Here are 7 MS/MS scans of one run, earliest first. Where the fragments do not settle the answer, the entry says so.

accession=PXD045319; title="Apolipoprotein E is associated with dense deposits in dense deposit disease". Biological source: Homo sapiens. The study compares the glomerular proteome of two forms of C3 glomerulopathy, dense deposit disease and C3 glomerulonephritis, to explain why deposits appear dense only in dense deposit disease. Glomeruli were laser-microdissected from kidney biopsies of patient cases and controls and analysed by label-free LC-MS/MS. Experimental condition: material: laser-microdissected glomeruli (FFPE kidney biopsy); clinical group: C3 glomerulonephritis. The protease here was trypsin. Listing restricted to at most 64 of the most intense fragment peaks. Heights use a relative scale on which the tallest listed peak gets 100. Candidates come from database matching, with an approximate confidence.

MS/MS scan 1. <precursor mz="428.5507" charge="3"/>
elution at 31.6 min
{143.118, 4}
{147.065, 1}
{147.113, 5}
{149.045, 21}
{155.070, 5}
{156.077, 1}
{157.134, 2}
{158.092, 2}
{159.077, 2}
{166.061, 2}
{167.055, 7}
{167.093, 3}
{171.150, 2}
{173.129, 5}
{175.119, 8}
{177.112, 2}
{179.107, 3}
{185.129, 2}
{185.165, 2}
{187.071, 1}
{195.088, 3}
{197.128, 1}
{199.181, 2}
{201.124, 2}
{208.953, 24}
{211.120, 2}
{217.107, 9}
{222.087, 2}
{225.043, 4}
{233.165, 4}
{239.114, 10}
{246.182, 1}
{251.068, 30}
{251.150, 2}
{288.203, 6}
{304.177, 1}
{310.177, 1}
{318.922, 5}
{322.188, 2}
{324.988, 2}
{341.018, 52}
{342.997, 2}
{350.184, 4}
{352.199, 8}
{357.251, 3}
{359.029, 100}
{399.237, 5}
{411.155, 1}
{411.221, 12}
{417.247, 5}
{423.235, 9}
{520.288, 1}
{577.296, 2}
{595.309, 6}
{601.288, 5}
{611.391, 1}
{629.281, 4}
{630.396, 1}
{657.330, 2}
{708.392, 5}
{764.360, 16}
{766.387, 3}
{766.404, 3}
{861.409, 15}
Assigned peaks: 158.092 [y1-NH3], 175.119 [y1], 211.120 [a2], 239.114 [b2], 288.203 [y2], 352.199 [b3], 399.237 [y3-H2O], 417.247 [y3], 423.235 [b4], 520.288 [b5], 601.288 [y5], 764.360 [y6], 861.409 [y7]
Possible sequences:
* THLAPYSD(-18.01)ELR | uncertain
* THLAPYS(-18.01)DELR | outside chance
These differ only in where the modification sits.
Source protein: Apolipoprotein A-I (APOA1, P02647) | Observed mass: 1282.630 Da

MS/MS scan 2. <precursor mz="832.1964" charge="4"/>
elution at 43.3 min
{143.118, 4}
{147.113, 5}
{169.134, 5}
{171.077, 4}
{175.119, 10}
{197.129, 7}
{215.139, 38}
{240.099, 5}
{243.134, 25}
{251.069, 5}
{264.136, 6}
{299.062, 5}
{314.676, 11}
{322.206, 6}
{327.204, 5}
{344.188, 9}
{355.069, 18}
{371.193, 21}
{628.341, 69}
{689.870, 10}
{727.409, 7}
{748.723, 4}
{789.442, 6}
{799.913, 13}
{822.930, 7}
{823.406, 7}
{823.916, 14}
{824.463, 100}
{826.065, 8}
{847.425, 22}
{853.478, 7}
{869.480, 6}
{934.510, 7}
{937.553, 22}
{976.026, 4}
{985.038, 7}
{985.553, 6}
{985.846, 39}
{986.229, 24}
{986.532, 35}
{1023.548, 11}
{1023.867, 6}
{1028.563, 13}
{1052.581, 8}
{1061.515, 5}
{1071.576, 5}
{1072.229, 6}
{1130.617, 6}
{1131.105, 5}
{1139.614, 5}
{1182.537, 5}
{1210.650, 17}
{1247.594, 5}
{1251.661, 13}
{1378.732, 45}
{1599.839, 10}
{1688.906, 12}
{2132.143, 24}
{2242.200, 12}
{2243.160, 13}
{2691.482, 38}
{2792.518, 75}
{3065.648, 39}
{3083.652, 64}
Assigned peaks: 169.134 [internal PV-CO], 175.119 [y1], 197.129 [internal PV], 215.139 [a2], 243.134 [b2], 314.676 [y6 2+], 327.204 [internal KPT], 371.193 [b3], 628.341 [y6], 689.870 [y14 2+], 727.409 [y7], 824.463 [y8], 937.553 [y9], 1028.563 [y30 3+], 1052.581 [y10], 1071.576 [y31 3+], 1139.614 [y11], 1210.650 [y12], 1251.661 [b24 2+], 1378.732 [y14], 2691.482 [y27], 2792.518 [y28], 3065.648 [y30-H2O], 3083.652 [y30]
Possible sequences:
* LEQYTSAIEGTK(+14.02)SAKPTKPAASDLPVPAEGVR | outside chance
* LEQYTSAIEGTKSAK(+14.02)PTKPAASDLPVPAEGVR | outside chance
* LEQYTSAIEGTKSAKPTK(+14.02)PAASDLPVPAEGVR | outside chance
These differ only in where the modification sits.
Observed mass: 3324.756 Da

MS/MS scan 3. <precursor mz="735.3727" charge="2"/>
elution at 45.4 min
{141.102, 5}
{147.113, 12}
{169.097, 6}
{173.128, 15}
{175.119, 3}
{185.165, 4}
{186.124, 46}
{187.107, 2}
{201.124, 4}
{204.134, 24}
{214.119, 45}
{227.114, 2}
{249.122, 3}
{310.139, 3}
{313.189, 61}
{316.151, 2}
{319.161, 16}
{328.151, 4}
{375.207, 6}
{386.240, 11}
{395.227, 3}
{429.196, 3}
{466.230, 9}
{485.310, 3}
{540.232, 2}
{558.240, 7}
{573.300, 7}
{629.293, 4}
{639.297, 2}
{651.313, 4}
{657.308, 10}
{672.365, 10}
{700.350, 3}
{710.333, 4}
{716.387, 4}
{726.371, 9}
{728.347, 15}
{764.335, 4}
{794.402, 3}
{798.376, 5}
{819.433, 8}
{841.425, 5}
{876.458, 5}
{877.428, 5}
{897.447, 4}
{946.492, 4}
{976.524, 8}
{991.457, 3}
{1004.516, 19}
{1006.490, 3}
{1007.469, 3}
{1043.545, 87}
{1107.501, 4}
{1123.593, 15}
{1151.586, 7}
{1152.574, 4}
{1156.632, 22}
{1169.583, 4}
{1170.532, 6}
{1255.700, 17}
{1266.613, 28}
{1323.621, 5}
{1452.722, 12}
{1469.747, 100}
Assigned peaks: 147.113 [y1], 186.124 [y2-H2O], 187.107 [y2-NH3], 204.134 [y2], 227.114 [b2-NH3], 319.161 [y3], 466.230 [y4], 573.300 [b5], 651.313 [y6], 672.365 [b6], 726.371 [parent-H2O 2+], 798.376 [y7], 819.433 [b7], 876.458 [b8], 897.447 [y8], 976.524 [a9], 1004.516 [b9], 1123.593 [a10], 1151.586 [b10], 1266.613 [b11], 1469.747 [parent]
Possible sequences:
* SRSIEVFGQFN(+0.98)GK | secure
Error: -0.1 ppm | Source protein: Complement component C9 (C9, P02748) | Observed mass: 1468.731 Da

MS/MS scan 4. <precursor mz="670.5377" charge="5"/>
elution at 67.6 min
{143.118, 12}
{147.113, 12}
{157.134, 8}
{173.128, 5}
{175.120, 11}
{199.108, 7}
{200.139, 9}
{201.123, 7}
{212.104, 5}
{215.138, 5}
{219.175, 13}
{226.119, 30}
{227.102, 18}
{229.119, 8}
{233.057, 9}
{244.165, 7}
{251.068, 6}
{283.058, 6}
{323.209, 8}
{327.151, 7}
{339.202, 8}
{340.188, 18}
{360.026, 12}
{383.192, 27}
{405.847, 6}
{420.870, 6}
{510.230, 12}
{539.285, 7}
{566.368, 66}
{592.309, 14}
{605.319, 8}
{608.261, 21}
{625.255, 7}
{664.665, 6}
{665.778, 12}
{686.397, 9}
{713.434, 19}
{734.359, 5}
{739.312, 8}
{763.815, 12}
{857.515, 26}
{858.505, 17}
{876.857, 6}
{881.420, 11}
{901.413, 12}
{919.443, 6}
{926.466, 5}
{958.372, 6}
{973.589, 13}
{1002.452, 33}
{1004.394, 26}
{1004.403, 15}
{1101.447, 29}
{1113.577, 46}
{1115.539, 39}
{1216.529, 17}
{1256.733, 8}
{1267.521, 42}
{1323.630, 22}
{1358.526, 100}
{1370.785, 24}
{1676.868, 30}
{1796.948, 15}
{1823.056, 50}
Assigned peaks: nothing assigned
Possible sequences: not identified
Observed mass: 3347.652 Da

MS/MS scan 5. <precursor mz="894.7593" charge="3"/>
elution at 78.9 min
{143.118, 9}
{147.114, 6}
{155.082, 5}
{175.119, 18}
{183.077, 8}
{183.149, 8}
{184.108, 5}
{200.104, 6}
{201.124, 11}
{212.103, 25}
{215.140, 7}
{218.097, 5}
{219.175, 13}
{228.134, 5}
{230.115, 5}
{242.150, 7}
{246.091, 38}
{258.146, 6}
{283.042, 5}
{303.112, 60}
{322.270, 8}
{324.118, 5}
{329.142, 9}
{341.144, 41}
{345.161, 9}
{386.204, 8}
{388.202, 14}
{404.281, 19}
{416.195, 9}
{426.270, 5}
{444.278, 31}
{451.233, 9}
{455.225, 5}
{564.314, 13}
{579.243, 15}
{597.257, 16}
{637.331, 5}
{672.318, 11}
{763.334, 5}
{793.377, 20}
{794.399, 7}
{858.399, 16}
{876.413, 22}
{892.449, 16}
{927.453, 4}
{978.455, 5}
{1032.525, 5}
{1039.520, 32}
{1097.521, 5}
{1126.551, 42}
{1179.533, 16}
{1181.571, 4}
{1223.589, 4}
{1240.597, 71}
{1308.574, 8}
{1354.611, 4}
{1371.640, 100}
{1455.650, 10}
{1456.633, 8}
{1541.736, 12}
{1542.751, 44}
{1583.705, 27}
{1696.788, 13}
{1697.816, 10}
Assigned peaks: 175.119 [y1], 258.146 [internal GIS], 329.142 [internal VND], 416.195 [internal GIMN], 451.233 [y3], 564.314 [y4], 793.377 [y6], 892.449 [y7], 1039.520 [y8], 1126.551 [y9], 1240.597 [y10], 1354.611 [y11-NH3], 1371.640 [y11], 1541.736 [y13]
Possible sequences:
* HPDTGISSKAM(+15.99)GIMNSFVNDIFER | favoured
* HP(+15.99)DTGISSKAMGIMNSFVNDIFER | outside chance
These differ only in where the modification sits.
Observed mass: 2681.256 Da

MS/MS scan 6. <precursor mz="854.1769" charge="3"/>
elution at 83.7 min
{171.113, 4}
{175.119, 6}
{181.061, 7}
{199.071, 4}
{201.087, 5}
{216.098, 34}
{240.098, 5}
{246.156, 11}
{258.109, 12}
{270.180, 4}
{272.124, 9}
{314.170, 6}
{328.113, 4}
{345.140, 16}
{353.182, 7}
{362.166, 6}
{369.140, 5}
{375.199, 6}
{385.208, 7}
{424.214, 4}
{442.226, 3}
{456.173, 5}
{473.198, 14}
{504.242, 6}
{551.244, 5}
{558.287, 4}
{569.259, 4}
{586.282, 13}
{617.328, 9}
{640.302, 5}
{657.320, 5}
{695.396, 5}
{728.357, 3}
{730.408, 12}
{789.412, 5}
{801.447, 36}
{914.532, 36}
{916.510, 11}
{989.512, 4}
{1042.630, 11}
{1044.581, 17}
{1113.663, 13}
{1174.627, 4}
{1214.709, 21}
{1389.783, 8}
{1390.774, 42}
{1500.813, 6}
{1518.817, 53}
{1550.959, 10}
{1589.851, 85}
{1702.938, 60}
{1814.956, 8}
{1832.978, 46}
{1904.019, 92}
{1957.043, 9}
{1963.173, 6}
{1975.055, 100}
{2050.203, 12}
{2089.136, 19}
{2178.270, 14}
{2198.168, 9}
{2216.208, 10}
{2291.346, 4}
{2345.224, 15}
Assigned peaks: 171.113 [b2], 175.119 [y1], 270.180 [b3], 1550.959 [y14], 1963.173 [y19], 2050.203 [y20], 2178.270 [y22], 2291.346 [y23]
Possible sequences:
* VAVLGASGGIGQPLSLLLK(+14.02)NSPLVSR | outside chance
Observed mass: 2559.509 Da

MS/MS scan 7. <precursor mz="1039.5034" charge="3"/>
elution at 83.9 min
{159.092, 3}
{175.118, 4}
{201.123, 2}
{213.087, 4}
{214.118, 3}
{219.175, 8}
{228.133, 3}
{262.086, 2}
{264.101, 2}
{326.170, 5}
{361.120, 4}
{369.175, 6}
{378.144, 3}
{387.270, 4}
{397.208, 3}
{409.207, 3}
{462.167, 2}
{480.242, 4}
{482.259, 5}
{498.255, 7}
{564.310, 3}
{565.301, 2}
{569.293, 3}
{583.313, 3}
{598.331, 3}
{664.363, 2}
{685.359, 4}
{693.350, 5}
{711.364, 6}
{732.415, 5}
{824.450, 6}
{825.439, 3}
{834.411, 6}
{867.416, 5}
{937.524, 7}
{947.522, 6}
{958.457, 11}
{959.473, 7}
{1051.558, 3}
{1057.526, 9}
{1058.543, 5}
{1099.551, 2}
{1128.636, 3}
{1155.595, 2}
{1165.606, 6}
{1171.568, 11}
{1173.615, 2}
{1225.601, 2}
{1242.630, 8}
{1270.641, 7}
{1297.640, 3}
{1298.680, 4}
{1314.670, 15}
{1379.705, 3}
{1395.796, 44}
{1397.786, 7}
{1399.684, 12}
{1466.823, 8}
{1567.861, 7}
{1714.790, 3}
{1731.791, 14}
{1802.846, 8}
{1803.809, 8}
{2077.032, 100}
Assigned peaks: 201.123 [a2], 264.101 [y2], 361.120 [y3-NH3], 369.175 [internal PGVD], 378.144 [y3], 462.167 [internal EM(+15.99)NA], 482.259 [internal PGVDL], 598.331 [b5], 685.359 [b6], 958.457 [b9], 1057.526 [b10], 1171.568 [b11], 1270.641 [b12], 1297.640 [y12-NH3], 1314.670 [y12], 1399.684 [b13], 1731.791 [b16], 1802.846 [b17]
Possible sequences:
* DLRNVSTGDVNVEM(+15.99)NAAPGVDLTQLLNNM | probable
Error: -1.0 ppm | Source protein: Keratin, type I cytoskeletal 10 (KRT10, P13645) | Observed mass: 3115.488 Da